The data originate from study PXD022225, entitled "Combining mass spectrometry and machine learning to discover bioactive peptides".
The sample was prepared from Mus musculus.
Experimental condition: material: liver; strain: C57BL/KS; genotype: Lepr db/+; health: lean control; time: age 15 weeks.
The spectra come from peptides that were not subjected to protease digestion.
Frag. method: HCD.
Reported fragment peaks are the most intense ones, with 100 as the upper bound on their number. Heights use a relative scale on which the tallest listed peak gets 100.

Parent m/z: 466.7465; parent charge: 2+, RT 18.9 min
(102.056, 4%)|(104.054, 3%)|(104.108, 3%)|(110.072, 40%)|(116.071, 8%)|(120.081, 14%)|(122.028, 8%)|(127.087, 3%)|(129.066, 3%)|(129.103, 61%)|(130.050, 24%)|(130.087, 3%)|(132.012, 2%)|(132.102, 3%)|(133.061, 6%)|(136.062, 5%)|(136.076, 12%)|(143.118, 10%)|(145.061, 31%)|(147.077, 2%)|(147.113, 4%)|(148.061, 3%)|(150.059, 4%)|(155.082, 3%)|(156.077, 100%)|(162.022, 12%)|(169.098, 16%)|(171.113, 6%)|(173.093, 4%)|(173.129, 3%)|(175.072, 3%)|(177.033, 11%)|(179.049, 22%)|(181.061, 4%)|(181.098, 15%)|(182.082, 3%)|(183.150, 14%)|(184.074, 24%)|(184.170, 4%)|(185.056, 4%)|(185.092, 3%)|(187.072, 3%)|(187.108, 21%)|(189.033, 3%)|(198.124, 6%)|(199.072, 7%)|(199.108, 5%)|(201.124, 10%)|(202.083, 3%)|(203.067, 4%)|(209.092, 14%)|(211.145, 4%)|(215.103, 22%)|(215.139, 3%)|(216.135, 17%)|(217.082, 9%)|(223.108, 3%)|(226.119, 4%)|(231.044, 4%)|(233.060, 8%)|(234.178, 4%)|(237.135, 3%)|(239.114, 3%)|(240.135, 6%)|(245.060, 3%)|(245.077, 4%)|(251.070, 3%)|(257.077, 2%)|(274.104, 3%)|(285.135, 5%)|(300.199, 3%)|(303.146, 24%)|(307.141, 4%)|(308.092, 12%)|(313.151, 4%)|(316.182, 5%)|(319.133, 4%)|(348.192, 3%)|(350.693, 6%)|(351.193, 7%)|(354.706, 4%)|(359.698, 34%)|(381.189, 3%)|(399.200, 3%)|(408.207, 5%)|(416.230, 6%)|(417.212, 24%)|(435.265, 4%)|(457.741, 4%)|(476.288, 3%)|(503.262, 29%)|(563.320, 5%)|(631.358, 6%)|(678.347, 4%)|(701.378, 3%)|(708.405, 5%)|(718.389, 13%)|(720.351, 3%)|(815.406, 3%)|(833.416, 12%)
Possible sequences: {"VDSKSLFH": 0.99}
From protein: Carbamoyl-phosphate synthase [ammonia], mitochondrial (Cps1, Q8C196)
Protein positions: 1483-1490
Protein's organism: Mus musculus
Residues the ladder does not order: none
Fragment matches:
- imm. H, 110.072
- imm. F, 120.081
- y1, 156.077
- a2, 187.108
- b2, 215.103
- y2-H2O, 285.135
- y2, 303.146
- y5^2+, 316.182
- internal SLF, 348.192
- y6-H2O^2+, 350.693
- y6^2+, 359.698
- y7-H2O^2+, 408.207
- y3, 416.230
- y7^2+, 417.212
- parent-H2O^2+, 457.741
- internal KSLF, 476.288
- y4, 503.262
- y5, 631.358
- y6, 718.389
- y7-H2O, 815.406
- y7, 833.416